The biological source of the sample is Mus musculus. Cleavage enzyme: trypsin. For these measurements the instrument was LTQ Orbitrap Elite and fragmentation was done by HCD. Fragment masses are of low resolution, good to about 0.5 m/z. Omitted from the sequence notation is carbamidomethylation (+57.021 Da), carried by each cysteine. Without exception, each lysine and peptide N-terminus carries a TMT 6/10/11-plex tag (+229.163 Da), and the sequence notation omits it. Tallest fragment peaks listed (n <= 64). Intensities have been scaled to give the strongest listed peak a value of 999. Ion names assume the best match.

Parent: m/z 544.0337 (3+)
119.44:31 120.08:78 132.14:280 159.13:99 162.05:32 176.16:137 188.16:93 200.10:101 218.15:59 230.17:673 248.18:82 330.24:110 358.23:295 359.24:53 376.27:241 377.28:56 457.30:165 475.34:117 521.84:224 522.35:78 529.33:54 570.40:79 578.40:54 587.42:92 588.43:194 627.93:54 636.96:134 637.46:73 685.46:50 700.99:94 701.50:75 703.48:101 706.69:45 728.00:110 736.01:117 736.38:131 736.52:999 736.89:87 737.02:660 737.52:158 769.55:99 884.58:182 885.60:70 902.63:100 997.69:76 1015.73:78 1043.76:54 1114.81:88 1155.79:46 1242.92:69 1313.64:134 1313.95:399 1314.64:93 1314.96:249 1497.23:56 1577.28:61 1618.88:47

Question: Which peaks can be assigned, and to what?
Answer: 330.24 [a1], 358.23 [b1], 376.27 [y1], 377.28 [y1 M+1], 457.30 [b2], 475.34 [y2], 521.84 [b5²⁺ or y5-H2O²⁺], 587.42 [y6²⁺], 588.43 [y3], 636.96 [y7²⁺], 685.46 [y4-H2O], 703.48 [y4], 1043.76 [y5-NH3], 1155.79 [b6]

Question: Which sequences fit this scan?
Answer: QVLKDLVK, confident